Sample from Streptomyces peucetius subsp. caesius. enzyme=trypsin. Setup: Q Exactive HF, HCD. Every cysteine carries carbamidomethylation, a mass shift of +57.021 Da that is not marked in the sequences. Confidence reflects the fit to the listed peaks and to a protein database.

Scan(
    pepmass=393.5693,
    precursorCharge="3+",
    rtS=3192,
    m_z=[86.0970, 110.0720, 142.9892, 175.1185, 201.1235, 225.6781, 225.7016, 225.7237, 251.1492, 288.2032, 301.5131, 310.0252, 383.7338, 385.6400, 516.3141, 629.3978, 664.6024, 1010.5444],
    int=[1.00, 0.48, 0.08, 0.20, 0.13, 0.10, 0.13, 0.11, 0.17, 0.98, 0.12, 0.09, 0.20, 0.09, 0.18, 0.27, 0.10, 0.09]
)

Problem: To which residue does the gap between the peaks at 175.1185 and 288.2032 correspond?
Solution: Spacing 113.0847 -> leucine or isoleucine (L/I), residue mass 113.0841.

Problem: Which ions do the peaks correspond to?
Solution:
y1: 175.1185
y2: 288.2032
y4: 516.3141
y5: 629.3978
y6²⁺: 383.7338
internal-LH: 251.1492
imm. L/I: 86.0970
imm. H: 110.0720

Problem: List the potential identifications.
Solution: LADLHLLDLR, probability 0.99

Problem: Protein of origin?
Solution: Alkaline phosphatase D family protein (OGH68_09015, A0ABY6I5U9), residues 305 to 314.

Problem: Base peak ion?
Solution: It is imm. L/I at m/z 86.0970: the immonium ion of leucine or isoleucine.

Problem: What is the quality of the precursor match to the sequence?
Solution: Theory gives m/z 393.5679; the error is then +3.5 ppm.